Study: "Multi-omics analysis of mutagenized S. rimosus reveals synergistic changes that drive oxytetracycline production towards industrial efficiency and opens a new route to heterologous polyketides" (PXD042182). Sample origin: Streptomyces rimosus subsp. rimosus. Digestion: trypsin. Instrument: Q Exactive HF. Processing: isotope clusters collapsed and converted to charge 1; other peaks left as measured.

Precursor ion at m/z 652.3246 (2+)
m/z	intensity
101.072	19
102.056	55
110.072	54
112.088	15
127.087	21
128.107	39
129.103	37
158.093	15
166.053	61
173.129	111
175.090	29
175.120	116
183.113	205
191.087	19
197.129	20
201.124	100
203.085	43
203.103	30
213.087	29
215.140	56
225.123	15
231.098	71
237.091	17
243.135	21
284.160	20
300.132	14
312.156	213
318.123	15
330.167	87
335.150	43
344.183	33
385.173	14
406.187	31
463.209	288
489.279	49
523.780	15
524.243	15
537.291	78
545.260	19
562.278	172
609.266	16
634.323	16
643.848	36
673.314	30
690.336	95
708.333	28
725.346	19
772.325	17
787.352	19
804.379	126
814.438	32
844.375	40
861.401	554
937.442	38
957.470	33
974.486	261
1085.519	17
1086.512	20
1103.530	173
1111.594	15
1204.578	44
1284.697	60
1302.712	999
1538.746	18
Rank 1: VTELGNQVGAC[Carbamidomethyl]R [very high]
Chemical formula: C52H90N18O19S; Error: -0.3 ppm; Backbone bonds with an ion: 11 of 11; Taxon: Streptomyces rimosus; Neutral mass: 1302.635 Da; Residues the ladder does not order: none
Peak annotations: 101.072 (immonium Q); 102.056 (immonium E); 112.088 (immonium R-NH3); 158.093 (y1-NH3); 173.129 (a2); 175.120 (y1); 183.113 (b2-H2O); 201.124 (b2); 203.103 (internal TE-CO); 213.087 (internal TE-H2O); 215.140 (internal EL-CO); 225.123 (internal EL-H2O); 231.098 (internal TE); 243.135 (internal EL); 300.132 (internal GNQ); 312.156 (b3-H2O); 318.123 (y2-NH3); 330.167 (b3); 335.150 (y2); 344.183 (internal TEL); 406.187 (y3); 463.209 (y4); 562.278 (y5); 673.314 (y6-NH3); 690.336 (y6); 725.346 (b7-NH3); 787.352 (y7-NH3); 804.379 (y7); 844.375 (y8-NH3); 861.401 (y8); 974.486 (y9); 1085.519 (y10-H2O); 1086.512 (y10-NH3); 1103.530 (y10); 1204.578 (y11)